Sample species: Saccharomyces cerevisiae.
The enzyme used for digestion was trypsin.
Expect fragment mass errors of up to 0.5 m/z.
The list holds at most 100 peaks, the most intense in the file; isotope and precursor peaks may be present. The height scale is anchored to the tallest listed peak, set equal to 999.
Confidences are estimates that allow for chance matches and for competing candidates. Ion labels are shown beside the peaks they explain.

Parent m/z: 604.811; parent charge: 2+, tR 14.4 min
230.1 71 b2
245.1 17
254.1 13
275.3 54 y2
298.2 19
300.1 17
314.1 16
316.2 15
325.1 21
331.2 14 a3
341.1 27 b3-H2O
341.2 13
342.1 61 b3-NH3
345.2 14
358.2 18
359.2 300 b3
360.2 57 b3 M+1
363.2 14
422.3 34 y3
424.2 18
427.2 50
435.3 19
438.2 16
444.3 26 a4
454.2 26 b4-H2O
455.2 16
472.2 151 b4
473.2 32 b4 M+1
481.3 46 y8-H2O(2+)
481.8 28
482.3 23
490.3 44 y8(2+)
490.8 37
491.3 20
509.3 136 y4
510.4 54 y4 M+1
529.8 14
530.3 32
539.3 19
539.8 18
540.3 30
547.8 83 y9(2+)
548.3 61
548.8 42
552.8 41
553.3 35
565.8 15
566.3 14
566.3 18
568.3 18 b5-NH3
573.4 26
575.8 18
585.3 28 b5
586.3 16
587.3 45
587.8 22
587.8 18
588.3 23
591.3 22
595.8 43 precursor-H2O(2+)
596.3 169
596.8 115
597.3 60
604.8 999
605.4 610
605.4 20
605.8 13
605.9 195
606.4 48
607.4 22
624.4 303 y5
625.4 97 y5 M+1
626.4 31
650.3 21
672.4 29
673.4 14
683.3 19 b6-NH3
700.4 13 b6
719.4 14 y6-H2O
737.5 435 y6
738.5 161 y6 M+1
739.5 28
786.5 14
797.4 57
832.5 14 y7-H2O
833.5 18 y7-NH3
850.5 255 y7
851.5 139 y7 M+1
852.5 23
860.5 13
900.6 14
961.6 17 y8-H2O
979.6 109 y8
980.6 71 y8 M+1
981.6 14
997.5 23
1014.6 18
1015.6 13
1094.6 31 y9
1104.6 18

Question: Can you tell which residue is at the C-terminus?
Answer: K, that is, lysine.

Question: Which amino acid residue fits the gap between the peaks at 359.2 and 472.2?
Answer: The spacing of 113.0 matches leucine or isoleucine (L/I), whose residue mass is 113.1.

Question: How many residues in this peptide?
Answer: Length: 10 residues.

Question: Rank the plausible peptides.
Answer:
1) NDELLDSFKK | 99%

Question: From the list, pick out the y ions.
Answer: y2, y3, y4, y5, y6, y7, y8 and y9.

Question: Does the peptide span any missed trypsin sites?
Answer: After K9; 1 in total.

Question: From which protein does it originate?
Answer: Monothiol glutaredoxin-7 (GRX7, P38068), residues 177 to 186.